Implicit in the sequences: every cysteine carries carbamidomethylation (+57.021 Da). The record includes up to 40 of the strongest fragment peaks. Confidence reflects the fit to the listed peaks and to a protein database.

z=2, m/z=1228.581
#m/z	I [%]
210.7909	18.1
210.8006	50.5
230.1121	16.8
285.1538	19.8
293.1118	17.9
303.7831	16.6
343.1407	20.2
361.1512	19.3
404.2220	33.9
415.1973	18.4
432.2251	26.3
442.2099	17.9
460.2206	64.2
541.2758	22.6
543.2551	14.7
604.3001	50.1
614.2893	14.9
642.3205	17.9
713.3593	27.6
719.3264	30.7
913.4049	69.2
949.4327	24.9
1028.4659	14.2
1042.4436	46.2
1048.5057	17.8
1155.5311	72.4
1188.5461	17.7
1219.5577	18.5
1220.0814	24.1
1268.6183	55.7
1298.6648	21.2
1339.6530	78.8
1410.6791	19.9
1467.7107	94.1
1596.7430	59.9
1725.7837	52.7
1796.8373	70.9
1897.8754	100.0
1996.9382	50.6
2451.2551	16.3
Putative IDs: {"AGTMVVTAEEGAALLEGHDAEAGTR": 0.99}
Modifications: none
Chemical formula: C101H166N30O39S
Calculated monoisotopic mass: 2455.1649 Da
Explained intensity: 86%
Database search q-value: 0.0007
From protein: HIV Tat-specific factor 1-like (LOC116301984, A0A6P8IJX9)
Measured neutral mass: 2455.147 Da
Residues whose order the peaks leave open: A1-T3, G17-H18, A20-E21, A22-R25
Peak annotations:
230.11: b3
343.14: b4-H2O
361.15: b4
404.22: y4
432.23: a5
442.21: b5-H2O
460.22: b5
541.28: b6-H2O
604.30: y6
642.32: b7-H2O
713.36: b8-H2O
719.33: y7
913.40: y9
949.43: y19++
1028.47: b11-H2O
1042.44: y10
1048.51: y21++
1155.53: y11
1188.55: b13
1219.56: p-H2O++
1220.08: p-NH3++
1268.62: y12
1339.65: y13
1410.68: y14
1467.71: y15
1596.74: y16
1725.78: y17
1796.84: y18
1897.88: y19
1996.94: y20

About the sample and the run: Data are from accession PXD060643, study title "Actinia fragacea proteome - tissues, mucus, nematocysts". Sampled organism(s): Actinia fragacea. Conditions of this sample: extract: SDT buffer protein extract, trypsin digest. Digestion was done with trypsin. MS/MS on Q Exactive HF, fragmentation by HCD.